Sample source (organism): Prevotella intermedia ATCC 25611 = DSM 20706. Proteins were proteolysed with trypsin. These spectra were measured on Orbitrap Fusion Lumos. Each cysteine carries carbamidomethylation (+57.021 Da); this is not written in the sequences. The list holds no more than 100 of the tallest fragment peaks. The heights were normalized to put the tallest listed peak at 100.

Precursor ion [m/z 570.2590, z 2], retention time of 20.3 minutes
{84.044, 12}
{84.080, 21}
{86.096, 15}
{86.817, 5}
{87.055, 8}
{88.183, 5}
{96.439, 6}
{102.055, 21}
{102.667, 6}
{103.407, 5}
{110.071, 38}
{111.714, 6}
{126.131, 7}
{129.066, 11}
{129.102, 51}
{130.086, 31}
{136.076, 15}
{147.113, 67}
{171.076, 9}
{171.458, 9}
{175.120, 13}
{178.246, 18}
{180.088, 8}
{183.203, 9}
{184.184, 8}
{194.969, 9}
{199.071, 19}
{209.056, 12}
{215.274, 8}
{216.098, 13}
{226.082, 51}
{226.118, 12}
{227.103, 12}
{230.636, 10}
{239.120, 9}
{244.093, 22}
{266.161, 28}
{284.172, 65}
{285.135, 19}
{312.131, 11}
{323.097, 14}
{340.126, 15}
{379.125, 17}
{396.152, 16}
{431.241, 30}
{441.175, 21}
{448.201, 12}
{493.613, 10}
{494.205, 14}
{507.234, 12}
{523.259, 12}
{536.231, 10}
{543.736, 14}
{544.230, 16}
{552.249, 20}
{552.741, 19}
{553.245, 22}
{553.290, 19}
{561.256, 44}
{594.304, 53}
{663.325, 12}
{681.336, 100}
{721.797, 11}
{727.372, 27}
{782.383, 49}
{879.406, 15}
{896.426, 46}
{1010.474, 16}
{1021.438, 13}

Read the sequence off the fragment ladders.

Since the precursor at m/z 570.2590 has charge 2+, its neutral mass is 1138.503 Da.

Reading the y ions from the C-terminus, with water plus a proton (19.018) as the start:
y1 147.113: +128.095 = K
y2 284.172: +137.059 = H
y3 431.241: +147.069 = F
y4 594.304: +163.063 = Y
y5 681.336: +87.032 = S
y6 782.383: +101.047 = T
y7 896.426: +114.043 = N
y8 1010.474: +114.048 = N
Remaining mass between the last y ion and MH+: 129.04 = E

matched_peptide = ENNTSYFHK; calculated_mass = 1138.504 Da.

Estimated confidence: 0.99
Ion assignments: y1 (147.113), y2 (284.172), y3 (431.241), y4 (594.304), y5 (681.336), y6 (782.383), y7 (896.426), y8 (1010.474), b2 (244.093), y1-H2O (129.102), y1-NH3 (130.086), y2-H2O (266.161), y5-H2O (663.325), y7-NH3 (879.406), b2-H2O (226.082), b3-H2O (340.126), b4-H2O (441.175), a1 (102.055), a2 (216.098), precursor-H2O²⁺ (561.256), int(FH) (285.135), int(YFH) (448.201), imm E-H2O (84.044), imm K-NH3 (84.080), imm N (87.055), imm H (110.071), imm Y (136.076)